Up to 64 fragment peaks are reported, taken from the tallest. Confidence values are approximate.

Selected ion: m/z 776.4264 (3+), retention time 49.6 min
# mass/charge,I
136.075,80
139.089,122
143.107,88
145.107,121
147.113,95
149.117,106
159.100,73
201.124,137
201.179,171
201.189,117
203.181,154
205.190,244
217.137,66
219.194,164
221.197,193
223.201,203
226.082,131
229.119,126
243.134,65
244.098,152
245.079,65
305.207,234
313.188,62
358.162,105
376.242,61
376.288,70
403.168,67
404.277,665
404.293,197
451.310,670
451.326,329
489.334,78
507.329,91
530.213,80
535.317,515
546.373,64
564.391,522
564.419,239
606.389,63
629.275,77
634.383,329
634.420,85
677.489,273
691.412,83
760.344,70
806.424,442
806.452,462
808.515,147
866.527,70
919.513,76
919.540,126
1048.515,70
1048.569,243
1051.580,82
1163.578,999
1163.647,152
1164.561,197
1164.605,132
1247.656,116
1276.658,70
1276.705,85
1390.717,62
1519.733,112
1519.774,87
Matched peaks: y1+ +K[+304.2054] 451.326; y2+ +I 564.391; y3+ +I 677.489; y4+ +M 808.515; b1+ +[+304.2054]-V 404.277; b2+ +M 535.317; b3+ +V 634.383; b4+ +G 691.412; b5+ +D 806.452; b6+ +L 919.513; b7+ +E 1048.569; b8+ +D 1163.578; b9+ +I 1276.658; b10+ +N 1390.717; b11+ +E 1519.774; y5-H2O+ 919.540; a1+ 376.288; a2+ 507.329; a3+ 606.389; internal DL 229.119; internal LE 243.134
Call: [+304.2054]-VMVGDLEDINEMIIK[+304.2054] (firm, 99%)
PTMs: an iTRAQ 8-plex tag on the N-terminus and an iTRAQ 8-plex tag on K15
Monoisotopic mass: 2326.2738 Da
Share of listed intensity explained: 47%
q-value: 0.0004
Neutral mass: 2326.257 Da

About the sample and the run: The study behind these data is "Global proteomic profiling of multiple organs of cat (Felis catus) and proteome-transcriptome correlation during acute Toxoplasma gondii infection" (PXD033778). The sample analysed here came from Felis catus. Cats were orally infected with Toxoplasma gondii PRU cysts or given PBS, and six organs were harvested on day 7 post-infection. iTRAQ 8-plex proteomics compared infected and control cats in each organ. Sample details: time: 7 days post-infection. Digestion: trypsin. Analysis was carried out on TripleTOF 5600.